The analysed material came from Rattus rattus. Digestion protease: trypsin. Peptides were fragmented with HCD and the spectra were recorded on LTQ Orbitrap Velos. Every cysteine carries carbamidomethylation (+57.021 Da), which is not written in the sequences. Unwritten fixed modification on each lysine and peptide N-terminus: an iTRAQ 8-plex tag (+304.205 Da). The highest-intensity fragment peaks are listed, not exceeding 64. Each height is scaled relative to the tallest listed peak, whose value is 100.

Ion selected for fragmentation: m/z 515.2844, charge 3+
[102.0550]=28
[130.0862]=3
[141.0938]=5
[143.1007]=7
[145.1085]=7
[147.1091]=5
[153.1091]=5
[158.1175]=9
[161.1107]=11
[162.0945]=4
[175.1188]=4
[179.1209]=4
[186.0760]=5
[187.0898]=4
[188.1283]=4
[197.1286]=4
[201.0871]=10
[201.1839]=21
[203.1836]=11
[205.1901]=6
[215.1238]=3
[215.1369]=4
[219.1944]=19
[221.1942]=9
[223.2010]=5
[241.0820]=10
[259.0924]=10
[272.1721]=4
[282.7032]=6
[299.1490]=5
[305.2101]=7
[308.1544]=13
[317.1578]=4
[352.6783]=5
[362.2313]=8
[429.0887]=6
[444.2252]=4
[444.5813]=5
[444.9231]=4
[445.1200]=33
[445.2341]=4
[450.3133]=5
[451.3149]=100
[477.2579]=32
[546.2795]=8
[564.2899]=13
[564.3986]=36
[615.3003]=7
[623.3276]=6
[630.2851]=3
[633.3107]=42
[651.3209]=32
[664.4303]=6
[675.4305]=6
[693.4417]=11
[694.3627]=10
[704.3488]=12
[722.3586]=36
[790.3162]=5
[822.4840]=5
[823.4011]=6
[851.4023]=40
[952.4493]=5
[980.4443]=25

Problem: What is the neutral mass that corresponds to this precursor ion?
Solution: The m/z less the proton mass (1.00728), all multiplied by 3, is 1542.831 Da.

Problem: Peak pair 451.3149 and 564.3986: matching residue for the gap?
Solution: The difference is 113.0837, which corresponds to leucine or isoleucine (L/I), residue mass 113.0841.

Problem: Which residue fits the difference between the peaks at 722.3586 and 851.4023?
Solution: Measured gap 129.0437 versus residue mass 129.0426: a match to glutamate (E).

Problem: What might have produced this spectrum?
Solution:
  GDSSAEELK | 99%

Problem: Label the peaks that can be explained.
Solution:
* 451.31 = y(1)
* 633.31 = b(4)-H2O
* 851.40 = b(6)
* 722.36 = b(5)
* 564.40 = y(2)
* 477.26 = b(2)
* 651.32 = b(4)
* 102.06 = imm(E)
* 980.44 = b(7)
* 564.29 = b(3)
* 704.35 = b(5)-H2O
* 693.44 = y(3)
* 201.09 = int. AE
* 694.36 = a(5)
* 259.09 = int. EE
* 241.08 = int. EE-H2O
* 362.23 = b(1)
* 546.28 = b(3)-H2O
* 305.21 = cleaved tag
* 623.33 = a(4)
* 823.40 = a(6)
* 675.43 = y(3)-H2O
* 282.70 = y(2)²⁺
* 822.48 = y(4)
* 952.45 = a(7)

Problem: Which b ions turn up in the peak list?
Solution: b1, b2, b3, b4, b5, b6 and b7.

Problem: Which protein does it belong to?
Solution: Large ribosomal subunit protein eL13 (Rpl13, P41123, Rattus norvegicus), residues 137 to 145 (shared; other genes: 5).

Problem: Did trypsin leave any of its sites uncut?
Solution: No missed sites.

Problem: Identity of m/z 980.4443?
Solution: You are looking at b(7) at m/z 980.4443, which corresponds to the first 7 residues (GDSSAEE), charge 1+.